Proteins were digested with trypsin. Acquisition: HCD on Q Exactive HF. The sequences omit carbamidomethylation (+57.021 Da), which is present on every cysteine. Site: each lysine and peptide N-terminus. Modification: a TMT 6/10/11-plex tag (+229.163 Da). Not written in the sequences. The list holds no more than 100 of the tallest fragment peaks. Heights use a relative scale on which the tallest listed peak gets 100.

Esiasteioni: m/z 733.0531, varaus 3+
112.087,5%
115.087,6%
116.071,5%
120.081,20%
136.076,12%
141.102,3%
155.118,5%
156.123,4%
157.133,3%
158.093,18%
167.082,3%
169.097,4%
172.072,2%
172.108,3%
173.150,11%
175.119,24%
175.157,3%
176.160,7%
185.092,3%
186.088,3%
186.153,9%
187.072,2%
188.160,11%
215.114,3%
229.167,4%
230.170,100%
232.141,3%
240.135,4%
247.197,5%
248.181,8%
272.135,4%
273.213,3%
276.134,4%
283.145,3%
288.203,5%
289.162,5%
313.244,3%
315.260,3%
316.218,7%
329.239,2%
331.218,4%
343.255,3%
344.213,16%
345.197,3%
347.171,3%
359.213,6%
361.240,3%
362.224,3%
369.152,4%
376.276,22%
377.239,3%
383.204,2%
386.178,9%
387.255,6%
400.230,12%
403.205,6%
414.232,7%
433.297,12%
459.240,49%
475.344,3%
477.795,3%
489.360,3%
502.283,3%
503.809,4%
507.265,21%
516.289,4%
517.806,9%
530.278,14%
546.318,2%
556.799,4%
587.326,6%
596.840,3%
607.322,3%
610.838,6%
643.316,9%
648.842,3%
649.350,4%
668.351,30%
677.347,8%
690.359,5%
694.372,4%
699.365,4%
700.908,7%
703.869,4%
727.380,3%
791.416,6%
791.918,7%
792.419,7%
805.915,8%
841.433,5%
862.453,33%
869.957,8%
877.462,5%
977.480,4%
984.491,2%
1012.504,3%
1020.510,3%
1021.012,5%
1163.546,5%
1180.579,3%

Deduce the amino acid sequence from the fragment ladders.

Precursor at m/z 733.0531 and 3+, hence neutral mass 2196.137 Da.

We read the y series from the C-terminus, starting from water plus a proton (19.018):
y1 175.119: +156.101 = R
y2 232.141: +57.022 = G
y3 289.162: +57.021 = G
y4 403.205: +114.043 = N
y5 516.289: +113.084 = L/I
y6 587.326: +71.037 = A
y8 791.416: +204.090 = maybe F + G; order not shown
y9 862.453: +71.037 = A
y10 977.480: +115.027 = D
y(n) 1163.546: +186.066 = maybe W, or A + D, or E + G; order not shown
Subtracting the last y ion from MH+: 1033.60 = a stretch that the mass alone does not identify

Here is the b series, read from the N-terminus and starting from a proton (1.007):
b1 344.213: +343.206 = N with the terminal +229.16
b2 459.240: +115.027 = D
b3 530.278: +71.038 = A
b4 677.347: +147.069 = F

Between the cleavages of b 677.347 and y 1163.546, by the precursor mass: 357.26 = K(+229.16)

What the steps support is NDAFK{186.066}DA{204.090}ALNGGR; they leave the rest open. L is written for L/I.

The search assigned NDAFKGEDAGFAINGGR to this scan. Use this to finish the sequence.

- GE: calculated 186.064, observed 186.066
- GF: calculated 204.090, observed 204.090
Total: 2196.133 Da calculated, 2196.137 Da from the precursor.

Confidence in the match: 0.99
Fragment ions: 175.119 = y1, 232.141 = y2, 289.162 = y3, 403.205 = y4, 516.289 = y5, 587.326 = y6, 791.416 = y8, 862.453 = y9, 977.480 = y10, 1163.546 = y12, 869.957 = y15++, 344.213 = b1, 459.240 = b2, 530.278 = b3, 677.347 = b4, 517.806 = b5++, 546.318 = b6++, 610.838 = b7++, 668.351 = b8++, 703.869 = b9++, 805.915 = b11++, 841.433 = b12++, 158.093 = y1-NH3, 215.114 = y2-NH3, 272.135 = y3-NH3, 386.178 = y4-NH3, 316.218 = a1, 502.283 = a3, 649.350 = a4, 727.380 = precursor-NH3+++, 172.072 = int(NG), 187.072 = int(DA), 276.134 = int(AGF), 347.171 = int(AGFA), 112.087 = imm. R-NH3, 120.081 = imm. F, 230.170 = whole tag